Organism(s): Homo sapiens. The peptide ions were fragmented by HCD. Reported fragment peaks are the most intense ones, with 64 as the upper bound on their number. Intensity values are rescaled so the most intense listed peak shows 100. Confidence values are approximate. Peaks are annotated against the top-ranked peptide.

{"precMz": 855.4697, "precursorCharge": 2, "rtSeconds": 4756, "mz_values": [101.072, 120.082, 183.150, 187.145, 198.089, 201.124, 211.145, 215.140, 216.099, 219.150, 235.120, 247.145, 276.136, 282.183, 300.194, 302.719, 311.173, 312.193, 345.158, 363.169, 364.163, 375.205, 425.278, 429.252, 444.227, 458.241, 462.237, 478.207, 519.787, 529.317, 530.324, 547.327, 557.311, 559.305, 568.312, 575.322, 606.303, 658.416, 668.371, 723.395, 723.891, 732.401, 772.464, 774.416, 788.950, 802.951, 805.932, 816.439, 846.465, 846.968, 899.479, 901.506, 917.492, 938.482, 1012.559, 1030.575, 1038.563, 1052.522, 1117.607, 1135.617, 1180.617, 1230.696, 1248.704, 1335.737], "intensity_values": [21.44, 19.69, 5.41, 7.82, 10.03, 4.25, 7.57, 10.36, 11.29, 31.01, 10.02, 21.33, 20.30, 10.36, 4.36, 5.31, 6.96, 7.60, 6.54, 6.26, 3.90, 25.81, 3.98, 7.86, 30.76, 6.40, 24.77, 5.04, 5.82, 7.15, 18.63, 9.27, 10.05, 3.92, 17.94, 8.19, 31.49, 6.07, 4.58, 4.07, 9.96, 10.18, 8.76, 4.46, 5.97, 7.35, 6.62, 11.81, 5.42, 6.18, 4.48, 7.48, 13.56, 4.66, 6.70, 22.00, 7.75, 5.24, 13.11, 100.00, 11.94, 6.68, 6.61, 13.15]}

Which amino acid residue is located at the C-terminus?
The residue is serine (S).

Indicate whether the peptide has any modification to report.
No modifications to list.

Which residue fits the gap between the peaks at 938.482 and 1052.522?
They sit 114.040 apart, and that matches asparagine (N) (residue mass 114.043).

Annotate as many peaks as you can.
y5 530.324
y6 658.416
y7 772.464
y8 901.506
y9 1038.563
y9²⁺ 519.787
y10 1135.617
y10²⁺ 568.312
y11 1248.704
y12 1335.737
y12²⁺ 668.371
y13²⁺ 732.401
y14²⁺ 805.932
b2 247.145
b3 375.205
b4 462.237
b5 575.322
b8 938.482
b9 1052.522
b10 1180.617
b14²⁺ 802.951
y2-H2O 201.124
y10-H2O 1117.607
y10-H2O²⁺ 559.305
y11-H2O 1230.696
y13-H2O²⁺ 723.395
y13-NH3²⁺ 723.891
b4-H2O 444.227
b5-H2O 557.311
a2 219.150
a5 547.327
precursor-H2O²⁺ 846.465
int LP-CO 183.150
int LT-CO 187.145
int QS-H2O 198.089
int LP 211.145
int LT 215.140
int QS 216.099
int PH 235.120
int FQ 276.136
int PLT 312.193
int FQS-H2O 345.158
int FQS 363.169
int PHE 364.163
int PLTL 425.278
int PHEN 478.207
int PHENK 606.303
imm Q 101.072
imm F 120.082
precursor-H2O²⁺+i 846.968

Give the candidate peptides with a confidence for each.
VFQSLPHENKPLTLS
Confidence: 0.99

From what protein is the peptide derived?
Cystatin-B (CSTB, P04080), residues 69 to 83.

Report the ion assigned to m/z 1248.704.
m/z 1248.704 corresponds to y11, i.e. the last 11 residues (LPHENKPLTLS), charge 1+.

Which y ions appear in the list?
y5, y6, y7, y8, y9, y10, y11, y12, y13 and y14.